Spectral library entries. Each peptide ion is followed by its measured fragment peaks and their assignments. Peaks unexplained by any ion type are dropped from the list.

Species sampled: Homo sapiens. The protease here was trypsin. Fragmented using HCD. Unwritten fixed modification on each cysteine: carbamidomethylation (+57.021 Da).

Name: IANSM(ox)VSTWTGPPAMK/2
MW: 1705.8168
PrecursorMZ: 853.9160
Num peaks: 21
157.133 17 a2
185.129 17 b2
202.082 5 internal NS
235.074 17 internal SM(ox)
299.171 6 b3
349.118 17 internal NSM(ox)
349.188 5 y3
446.243 6 y4
516.213 7 b5-NH3
533.239 7 b5
543.293 35 y5
600.318 54 y6
701.366 56 y7
821.917 16 parent-CH4SO^2
844.911 7 parent-H2O^2
887.441 37 y8
988.481 28 y9
1075.523 100 y10
1174.597 62 y11
1321.615 18 y12
1408.655 15 y13
Estimated probability: 0.99

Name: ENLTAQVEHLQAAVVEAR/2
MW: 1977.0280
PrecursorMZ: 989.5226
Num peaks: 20
175.119 26 y1
226.082 26 b2-H2O
244.092 90 b2
246.156 91 y2
339.165 33 b3-H2O
357.176 54 b3
375.197 25 y3
440.213 64 b4-H2O
458.223 33 b4
474.266 39 y4
511.250 43 b5-H2O
529.261 22 b5
573.335 28 y5
644.372 32 y6
715.408 74 y7
716.880 27 y13-NH3^2
760.912 20 y14^2
811.435 30 y15^2
843.467 100 y8
980.514 20 parent-H2O^2
Estimated probability: 0.99